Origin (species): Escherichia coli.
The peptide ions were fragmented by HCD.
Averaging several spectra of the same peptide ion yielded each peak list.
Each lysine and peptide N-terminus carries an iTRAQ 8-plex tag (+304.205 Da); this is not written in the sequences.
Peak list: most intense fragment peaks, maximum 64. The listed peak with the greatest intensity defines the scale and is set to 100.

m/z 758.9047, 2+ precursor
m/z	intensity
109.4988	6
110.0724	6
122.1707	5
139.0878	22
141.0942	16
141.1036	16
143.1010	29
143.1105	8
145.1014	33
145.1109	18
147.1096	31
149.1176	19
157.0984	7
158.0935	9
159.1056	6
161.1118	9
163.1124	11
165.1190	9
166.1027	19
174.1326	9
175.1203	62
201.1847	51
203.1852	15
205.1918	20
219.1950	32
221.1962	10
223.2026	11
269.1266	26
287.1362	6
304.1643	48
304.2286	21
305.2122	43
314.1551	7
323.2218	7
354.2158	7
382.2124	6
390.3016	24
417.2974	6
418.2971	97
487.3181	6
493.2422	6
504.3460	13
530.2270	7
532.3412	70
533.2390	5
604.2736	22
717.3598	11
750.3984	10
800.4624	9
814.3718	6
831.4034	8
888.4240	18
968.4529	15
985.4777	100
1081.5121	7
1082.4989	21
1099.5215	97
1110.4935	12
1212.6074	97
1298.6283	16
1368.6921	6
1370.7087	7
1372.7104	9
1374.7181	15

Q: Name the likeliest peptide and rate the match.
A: INPGNIGNEER
ID confidence: confident
Not ruled out: none in contention

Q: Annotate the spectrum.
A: y9 at 985.4777; b1 at 418.2971; y10 at 1099.5215; b2 at 532.3412; y1 at 175.1203; y2 at 304.1643; tag ion at 305.2122; NPG internal at 269.1266; a1 at 390.3016; y5 at 604.2736; y10-NH3 at 1082.4989; y8 at 888.4240; y9-NH3 at 968.4529; a2 at 504.3460; y6 at 717.3598; prec-NH3++ at 750.3984; y1-NH3 at 158.0935; b5 at 800.4624; y7 at 831.4034; y10-H2O at 1081.5121; y4-NH3 at 530.2270; PGNI internal at 382.2124; y2-NH3 at 287.1362; y9++ at 493.2422; y7-NH3 at 814.3718

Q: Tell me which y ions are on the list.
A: y1, y2, y5, y6, y7, y8, y9 and y10.

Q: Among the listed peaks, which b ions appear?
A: b1, b2 and b5.

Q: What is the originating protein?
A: 4-hydroxy-3-methylbut-2-en-1-yl diphosphate synthase (flavodoxin) (ispG, P62620), residues 107 to 117.